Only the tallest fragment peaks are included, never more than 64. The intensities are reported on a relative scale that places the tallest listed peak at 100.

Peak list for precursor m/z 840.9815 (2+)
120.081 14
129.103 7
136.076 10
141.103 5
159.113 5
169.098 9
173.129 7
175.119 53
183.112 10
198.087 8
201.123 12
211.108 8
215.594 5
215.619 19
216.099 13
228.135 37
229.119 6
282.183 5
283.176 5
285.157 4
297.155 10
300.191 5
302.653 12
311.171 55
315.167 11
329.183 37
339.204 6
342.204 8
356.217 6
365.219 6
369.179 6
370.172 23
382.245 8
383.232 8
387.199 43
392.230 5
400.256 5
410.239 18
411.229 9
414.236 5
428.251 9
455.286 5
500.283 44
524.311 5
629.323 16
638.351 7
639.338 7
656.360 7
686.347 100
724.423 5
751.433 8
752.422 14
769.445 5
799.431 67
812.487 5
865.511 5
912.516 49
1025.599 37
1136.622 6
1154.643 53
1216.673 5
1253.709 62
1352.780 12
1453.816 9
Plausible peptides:
1) LNTVVELLLGELPDR (0.99)
Precursor mass error: +1.6 ppm | Intensity explained: 85% | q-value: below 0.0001 | Species: Echinococcus multilocularis | Precursor neutral mass: 1679.948 Da | Residues whose order the peaks leave open: L1-N2, P13-D14
Interpreted peaks:
mz,ion
173.13,internal-TV-CO
175.12,y_1+
183.11,internal-TV-H2O
198.09,internal-NT-H2O
201.12,internal-TV
211.11,b_2-NH3+
216.10,internal-NT
228.14,b_2+
229.12,internal-VE
282.18,internal-TVV-H2O
297.16,internal-NTV-H2O
300.19,internal-TVV
311.17,b_3-H2O+
315.17,internal-NTV
329.18,b_3+
342.20,internal-VEL
356.22,internal-ELL
370.17,y_3-NH3+
387.20,y_3+
400.26,a_4+
410.24,b_4-H2O+
411.23,b_4-NH3+
414.24,internal-NTVV
428.25,b_4+
455.29,internal-VELL
500.28,y_4+
629.32,y_5+
638.35,b_6-H2O+
639.34,b_6-NH3+
656.36,b_6+
686.35,y_6+
751.43,b_7-H2O+
752.42,b_7-NH3+
769.45,b_7+
799.43,y_7+
865.51,b_8-NH3+
912.52,y_8+
1025.60,y_9+
1136.62,y_10-H2O+
1154.64,y_10+
1253.71,y_11+
1352.78,y_12+
1453.82,y_13+

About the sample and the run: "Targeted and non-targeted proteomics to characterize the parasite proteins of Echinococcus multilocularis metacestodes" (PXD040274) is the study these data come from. Species: Echinococcus multilocularis. Conditions of this sample: material: metacestode vesicle tissue; method: nanoLC C18, Q Exactive, data-dependent label-free. enzyme=trypsin. Ions fragmented via HCD.